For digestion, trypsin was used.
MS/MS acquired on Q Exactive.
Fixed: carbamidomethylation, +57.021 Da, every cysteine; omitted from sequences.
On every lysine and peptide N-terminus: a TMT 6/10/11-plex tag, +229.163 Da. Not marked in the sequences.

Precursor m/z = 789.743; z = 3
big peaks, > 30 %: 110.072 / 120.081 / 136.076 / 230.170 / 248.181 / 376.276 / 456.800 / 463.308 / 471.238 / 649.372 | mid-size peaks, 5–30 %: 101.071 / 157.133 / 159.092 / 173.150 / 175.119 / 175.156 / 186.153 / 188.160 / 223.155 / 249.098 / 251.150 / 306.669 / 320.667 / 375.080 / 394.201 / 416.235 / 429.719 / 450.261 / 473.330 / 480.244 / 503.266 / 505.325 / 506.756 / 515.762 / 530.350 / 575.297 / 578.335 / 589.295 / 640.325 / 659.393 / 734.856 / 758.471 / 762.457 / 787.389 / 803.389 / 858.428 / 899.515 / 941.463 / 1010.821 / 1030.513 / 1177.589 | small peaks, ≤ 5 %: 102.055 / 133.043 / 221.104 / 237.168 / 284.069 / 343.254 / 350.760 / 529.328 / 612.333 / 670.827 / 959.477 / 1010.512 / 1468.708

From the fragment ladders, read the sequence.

The 3+ precursor at m/z 789.743 corresponds to a neutral mass of 2366.207 Da.

Stepping through the y ions from the C-terminus, beginning from water plus a proton (19.018):
y1 376.276: +357.258 = K(+229.16)
y2 463.308: +87.032 = S
y3 578.335: +115.027 = D
y4 649.372: +71.037 = A
y5 762.457: +113.085 = L/I
y6 899.515: +137.058 = H
MH+ exceeds the last y ion by 1467.70, corresponding to a stretch that the mass alone does not identify

b series, N-terminal residue first, counted from a proton (1.007):
b(n) 416.235: +415.228 = maybe W, or A + D, or E + G, after taking off the terminal +229.16; order not shown
b(n) 503.266: +87.031 = S
b(n) 640.325: +137.059 = H
b(n) 787.389: +147.064 = F
b(n) 858.428: +71.039 = A
b(n) 959.477: +101.049 = T
b(n) 1030.513: +71.036 = A
b(n) 1177.589: +147.076 = F
b(n) 1468.708: +291.119 = maybe Q + Y; order not shown

Reading, N- to C-terminus: [415.228 Da]SHFATAF[291.119 Da]HLADSK (unresolved stretches are given as masses). Read L as L or I.

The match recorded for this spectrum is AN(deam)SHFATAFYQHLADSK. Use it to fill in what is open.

415.228 = (tmt)-AN(deam) (calculated 415.227)
291.119 = YQ (calculated 291.122)
Peptide mass: 2366.206 Da (calculated).

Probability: 0.98
Ions assigned: imm Q (101.071), imm H (110.072), imm F (120.081), imm Y (136.076), y2-H2O²⁺ (223.155), whole tag (230.170), internal-HL (251.150), b4²⁺ (320.667), y1 (376.276), b5²⁺ (394.201), b2 (416.235), b6²⁺ (429.719), y6²⁺ (450.261), y2 (463.308), b7-H2O²⁺ (471.238), b7²⁺ (480.244), b3 (503.266), b8-H2O²⁺ (506.756), b8²⁺ (515.762), y3 (578.335), b9²⁺ (589.295), a4 (612.333), b4 (640.325), y4 (649.372), b10²⁺ (670.827), b11²⁺ (734.856), y5 (762.457), b5 (787.389), b12²⁺ (803.389), b6 (858.428), y6 (899.515), b7-H2O (941.463), b7 (959.477), b8 (1030.513), b9 (1177.589), b11 (1468.708)